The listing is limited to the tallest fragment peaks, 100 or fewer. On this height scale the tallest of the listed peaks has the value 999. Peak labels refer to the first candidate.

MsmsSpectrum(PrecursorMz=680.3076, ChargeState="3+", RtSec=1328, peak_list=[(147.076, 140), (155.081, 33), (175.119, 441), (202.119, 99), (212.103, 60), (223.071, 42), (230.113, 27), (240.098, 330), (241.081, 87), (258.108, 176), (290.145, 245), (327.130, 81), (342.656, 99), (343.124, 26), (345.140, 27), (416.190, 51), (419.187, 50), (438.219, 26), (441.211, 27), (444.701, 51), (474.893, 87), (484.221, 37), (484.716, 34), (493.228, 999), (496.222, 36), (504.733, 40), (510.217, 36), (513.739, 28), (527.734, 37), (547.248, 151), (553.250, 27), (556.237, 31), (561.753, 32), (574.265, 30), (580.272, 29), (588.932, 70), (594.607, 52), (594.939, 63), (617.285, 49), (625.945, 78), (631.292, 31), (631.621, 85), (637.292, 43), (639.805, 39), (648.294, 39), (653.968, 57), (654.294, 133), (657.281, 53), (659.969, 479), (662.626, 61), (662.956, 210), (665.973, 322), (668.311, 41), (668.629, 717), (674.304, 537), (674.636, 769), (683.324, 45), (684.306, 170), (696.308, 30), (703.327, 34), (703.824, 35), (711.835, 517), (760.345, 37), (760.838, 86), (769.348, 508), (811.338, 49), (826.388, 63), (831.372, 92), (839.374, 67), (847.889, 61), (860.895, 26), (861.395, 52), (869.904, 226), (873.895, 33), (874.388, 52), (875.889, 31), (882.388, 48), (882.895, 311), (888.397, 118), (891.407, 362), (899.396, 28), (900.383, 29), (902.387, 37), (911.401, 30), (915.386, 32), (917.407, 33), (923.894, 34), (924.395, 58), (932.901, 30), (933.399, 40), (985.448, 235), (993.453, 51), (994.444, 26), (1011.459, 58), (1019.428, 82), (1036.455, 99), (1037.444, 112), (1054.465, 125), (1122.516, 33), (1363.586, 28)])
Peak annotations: 175.119 y1 +R, 290.145 y2 +D, 419.187 y3 +E, 547.248 y4 +Q, 684.306 y5 +H, 342.656 y5++, 831.372 y6 +F, 416.190 y6++, 888.397 y7 +G, 444.701 y7++, 985.448 y8 +P, 493.228 y8++, 1122.516 y9 +H, 561.753 y9++, 639.805 y10++ +R, 683.324 y11++ +S, 711.835 y12++ +G, 769.348 y13++ +D, 847.889 y14++ +R[+0.9840], 891.407 y15++ +S, 594.607 y15+++, 637.292 y16+++ +Q, 258.108 b2 +EQ, 345.140 b3 +S, 917.407 b8, 1054.465 b9 +H, 527.734 b9++, 932.901 b16++, 484.716 y8-NH3++, 631.292 y10-NH3++, 703.327 y12-NH3++, 760.345 y13-H2O++, 760.838 y13-NH3++, 839.374 y14-NH3++, 882.895 y15-NH3++, 240.098 b2-H2O, 241.081 b2-NH3, 327.130 b3-H2O, 899.396 b8-H2O, 900.383 b8-NH3, 1036.455 b9-H2O, 1037.444 b9-NH3, 923.894 b16-H2O++, 924.395 b16-NH3++, 230.113 a2, 674.304 precursor-H2O+++, 674.636 precursor-NH3+++, 155.081 int(PG), 438.219 int(GSRH), 696.308 int(PGFHQE), 594.939 y15+++ isotope, 703.824 y12-NH3++ isotope, 933.399 b16++ isotope
Proposed sequence: EQSR[+0.9840]DGSRHPGFHQEDR - highly likely
Mods: citrullination on R4; Elemental formula: C82H123N31O31; Monoisotopic mass: 2037.9001 Da; Precursor mass error: +0.4 ppm; Bond coverage: 16 of 16; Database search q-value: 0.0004; Protein match: Filaggrin (FLG, P20930); Residues: 1300-1316; Organism: Homo sapiens; Residues whose order the peaks leave open: none

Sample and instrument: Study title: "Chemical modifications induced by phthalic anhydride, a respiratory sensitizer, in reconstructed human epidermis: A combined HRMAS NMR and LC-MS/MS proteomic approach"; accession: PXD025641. Species of origin: Homo sapiens. Experimental condition: material: reconstructed human epidermis. Proteins were subjected to digestion with trypsin. Run on Q Exactive HF.